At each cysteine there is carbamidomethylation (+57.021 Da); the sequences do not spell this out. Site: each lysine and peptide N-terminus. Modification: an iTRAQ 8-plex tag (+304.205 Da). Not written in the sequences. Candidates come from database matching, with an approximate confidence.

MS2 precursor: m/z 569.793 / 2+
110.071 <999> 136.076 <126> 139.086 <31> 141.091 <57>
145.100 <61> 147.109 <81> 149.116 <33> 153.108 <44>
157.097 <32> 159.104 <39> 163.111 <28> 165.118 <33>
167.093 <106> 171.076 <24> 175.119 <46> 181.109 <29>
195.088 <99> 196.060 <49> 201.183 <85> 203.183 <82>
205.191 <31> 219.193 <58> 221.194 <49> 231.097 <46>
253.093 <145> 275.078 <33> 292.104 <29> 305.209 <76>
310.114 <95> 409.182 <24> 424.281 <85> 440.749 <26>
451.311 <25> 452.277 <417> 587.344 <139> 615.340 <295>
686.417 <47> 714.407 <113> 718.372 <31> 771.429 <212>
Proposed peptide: FYVGHDP [fairly high]
Intensity explained: 75% | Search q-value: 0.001 | Precursor neutral mass: 1137.571 Da | Order not shown by the fragments: D6-P7
Marked peaks:
231.097: y2
452.277: b1
615.340: b2
714.407: b3
771.429: b4
424.281: a1
587.344: a2
686.417: a3
157.097: VG internal
167.093: GH-CO internal
195.088: GH internal
253.093: HD internal
310.114: GHD internal
409.182: VGHD internal
110.071: Imm-H
136.076: Imm-Y
305.209: cleaved tag

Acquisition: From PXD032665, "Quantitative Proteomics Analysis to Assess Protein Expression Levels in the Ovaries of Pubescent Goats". Species sampled: Capra hircus. Recorded for this sample: strain: Anhui white goat; material: ovary; itraq mix: prepubertal and pubertal ovaries. The enzyme used for digestion was trypsin. Run on Q Exactive HF.